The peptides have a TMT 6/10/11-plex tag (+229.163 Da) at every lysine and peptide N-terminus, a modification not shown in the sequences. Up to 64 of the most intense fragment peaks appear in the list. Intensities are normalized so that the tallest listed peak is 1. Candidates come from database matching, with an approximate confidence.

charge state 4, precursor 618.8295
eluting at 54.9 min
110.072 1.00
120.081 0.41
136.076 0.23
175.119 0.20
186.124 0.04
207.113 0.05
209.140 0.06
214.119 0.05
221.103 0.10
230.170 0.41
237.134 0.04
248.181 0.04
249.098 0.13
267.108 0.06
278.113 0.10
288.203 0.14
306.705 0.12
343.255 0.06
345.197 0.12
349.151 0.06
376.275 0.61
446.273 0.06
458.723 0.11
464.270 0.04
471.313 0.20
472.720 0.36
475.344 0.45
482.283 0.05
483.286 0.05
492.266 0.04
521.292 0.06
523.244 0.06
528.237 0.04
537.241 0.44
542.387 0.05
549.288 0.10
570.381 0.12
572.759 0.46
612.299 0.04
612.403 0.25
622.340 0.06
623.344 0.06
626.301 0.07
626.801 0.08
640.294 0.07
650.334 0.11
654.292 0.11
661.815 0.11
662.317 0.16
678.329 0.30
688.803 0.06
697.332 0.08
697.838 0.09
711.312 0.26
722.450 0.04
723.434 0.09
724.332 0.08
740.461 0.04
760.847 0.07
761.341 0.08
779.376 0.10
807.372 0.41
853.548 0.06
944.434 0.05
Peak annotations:
y1 +K 376.275
y2 +V 475.344
y3 +H 612.403
y3²⁺ 306.705
y4 +Q 740.461
y5 +L 853.548
b1 +D 345.197
b2 +F 492.266
b3 +G 549.288
b4 +E 678.329
b5 +E 807.372
b6 +H 944.434
b6²⁺ 472.720
b7²⁺ +E 537.241
b8²⁺ +A 572.759
b9²⁺ +Y 654.292
b10²⁺ +N 711.312
b11²⁺ +V 760.847
y4-H2O 722.450
y4-NH3 723.434
b7-H2O²⁺ 528.237
a2 464.270
a3 521.292
a4 650.334
a5 779.376
int. NV-CO 186.124
int. HV-CO 209.140
int. NV 214.119
int. HV 237.134
int. EH-H2O 249.098
int. EH 267.108
int. YN 278.113
int. AYN 349.151
imm(H) 110.072
imm(F) 120.081
imm(Y) 136.076
tag ion 230.170
Possible peptides:
#1 DFGEEHEAYNVVLQHVK	0.99
Chemical formula: C106[13C]8H172N26[15N]2O33
Theoretical neutral mass: 2471.2851 Da
Mass error: +1.5 ppm
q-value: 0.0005
Order not shown by the fragments: none

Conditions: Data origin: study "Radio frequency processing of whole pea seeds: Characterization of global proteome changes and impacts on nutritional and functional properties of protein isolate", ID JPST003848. The sample material stems from Lathyrus oleraceus subsp. oleraceus. Sample details: material: seed protein isolate. Proteins were digested with trypsin. Instrument used: Q Exactive. Fragmentation used: HCD.